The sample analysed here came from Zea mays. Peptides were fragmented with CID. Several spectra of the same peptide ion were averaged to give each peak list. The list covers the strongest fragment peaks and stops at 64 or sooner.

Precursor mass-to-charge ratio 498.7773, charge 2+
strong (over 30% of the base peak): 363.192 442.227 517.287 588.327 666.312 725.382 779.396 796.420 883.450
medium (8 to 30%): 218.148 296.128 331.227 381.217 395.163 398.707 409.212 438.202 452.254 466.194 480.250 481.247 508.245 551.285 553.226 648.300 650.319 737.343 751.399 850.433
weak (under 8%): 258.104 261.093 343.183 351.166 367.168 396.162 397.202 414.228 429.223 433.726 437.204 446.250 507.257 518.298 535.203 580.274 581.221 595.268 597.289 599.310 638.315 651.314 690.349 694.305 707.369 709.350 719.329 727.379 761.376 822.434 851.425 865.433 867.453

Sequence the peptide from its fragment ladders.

The uncharged mass of the precursor at m/z 498.7773 (2+) is 995.540 Da.

The y-ion series, read from the C-terminus, with a start of 19.018 (water plus a proton):
y2 218.148: +199.130 = tentatively A + K, order unknown
y3 331.227: +113.079 = L/I
y4 446.250: +115.023 = D
y5 517.287: +71.037 = A
y6 588.327: +71.040 = A
y7 725.382: +137.055 = H
y8 796.420: +71.038 = A
y9 883.450: +87.030 = S
From the last y ion to the intact peptide (MH+): 113.10 = L/I

b series | from N-terminus | start H+ (1.007):
b ion 409.212: +408.205 = residues not identified by this step
b ion 480.250: +71.038 = A
b ion 551.285: +71.035 = A
b ion 666.312: +115.027 = D
b ion 779.396: +113.084 = L/I
b ion 850.433: +71.037 = A
Delta mass, final b ion to full peptide (MH+ minus water): 128.10 = K

With a calculated mass of 995.540 Da, ISAHAADLAK is the matched peptide. Telling L from I takes more than these masses.

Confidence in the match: secure
Peak annotations:
y2 218.148
internal AAD 258.104
internal SAH 296.128
y3 331.227
internal AHAA 351.166
y7++ 363.192
internal SAHA 367.168
a4 381.217
internal HAAD 395.163
internal HAAD isotope 396.162
y8++ 398.707
b4 409.212
y4-NH3 429.223
y9-NH3++ 433.726
y9++ 442.227
y4 446.250
a5 452.254
b5 480.250
b5 isotope 481.247
y5 517.287
y5 isotope 518.298
b6 551.285
y6 588.327
a7 638.315
b7-H2O 648.300
b7 666.312
y7-H2O 707.369
y7 725.382
a8 751.399
b8-H2O 761.376
b8 779.396
y8 796.420
a9 822.434
b9 850.433
b9 isotope 851.425
y9-H2O 865.433
y9 883.450